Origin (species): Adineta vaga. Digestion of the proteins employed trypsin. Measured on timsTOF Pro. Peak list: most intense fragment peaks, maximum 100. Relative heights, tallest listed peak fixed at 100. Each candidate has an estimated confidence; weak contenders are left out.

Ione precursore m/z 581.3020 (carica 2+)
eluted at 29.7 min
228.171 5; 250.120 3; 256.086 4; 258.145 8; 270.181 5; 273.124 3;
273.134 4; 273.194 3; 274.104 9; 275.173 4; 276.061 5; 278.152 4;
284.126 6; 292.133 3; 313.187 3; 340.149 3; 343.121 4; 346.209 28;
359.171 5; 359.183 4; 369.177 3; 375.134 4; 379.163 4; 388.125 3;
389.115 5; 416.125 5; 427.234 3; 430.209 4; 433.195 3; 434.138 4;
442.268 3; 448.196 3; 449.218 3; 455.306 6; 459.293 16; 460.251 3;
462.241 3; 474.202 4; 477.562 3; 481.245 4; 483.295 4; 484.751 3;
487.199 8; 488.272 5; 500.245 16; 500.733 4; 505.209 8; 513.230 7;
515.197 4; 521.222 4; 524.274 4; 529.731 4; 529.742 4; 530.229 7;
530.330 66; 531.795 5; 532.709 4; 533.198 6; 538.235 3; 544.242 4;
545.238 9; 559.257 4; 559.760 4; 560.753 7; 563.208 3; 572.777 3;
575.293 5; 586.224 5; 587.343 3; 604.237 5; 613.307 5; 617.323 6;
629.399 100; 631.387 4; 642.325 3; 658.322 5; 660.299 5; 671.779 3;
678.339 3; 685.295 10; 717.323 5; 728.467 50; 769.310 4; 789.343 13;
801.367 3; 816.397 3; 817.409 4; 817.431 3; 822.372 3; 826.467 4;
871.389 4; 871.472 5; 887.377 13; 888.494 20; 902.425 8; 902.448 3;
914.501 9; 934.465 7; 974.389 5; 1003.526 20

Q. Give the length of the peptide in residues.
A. Number of residues: 11.

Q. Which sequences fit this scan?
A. GTDC[Carbamidomethyl]VVAIAQK (confident, 99%)

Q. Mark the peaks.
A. 258.145: y2-NH3, 270.181: internal-VVA, 274.104: b3, 275.173: y2, 313.187: internal-IAQ, 346.209: y3, 375.134: internal-DC[Carbamidomethyl]V, 416.125: b4-H2O, 430.209: internal-C[Carbamidomethyl]VVA, 434.138: b4, 442.268: y4-NH3, 459.293: y4, 474.202: internal-DC[Carbamidomethyl]VV, 505.209: a5, 515.197: b5-H2O, 530.330: y5, 533.198: b5, 629.399: y6, 685.295: b7-H2O, 728.467: y7, 816.397: b8, 871.472: y8-NH3, 888.494: y8, 1003.526: y9

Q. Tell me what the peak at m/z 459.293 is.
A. For m/z 459.293, the assignment is y4: the last 4 residues (IAQK), charge 1+.

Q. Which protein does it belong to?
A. Proteasome subunit alpha type (EDS130_LOCUS9534, A0A813ZCM5, Adineta ricciae), residues 44 to 54; number of other genes with the same peptide: 3.

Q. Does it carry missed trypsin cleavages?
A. No site was missed.

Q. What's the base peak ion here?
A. m/z 629.399: y6, the last 6 residues (VAIAQK), charge 1+.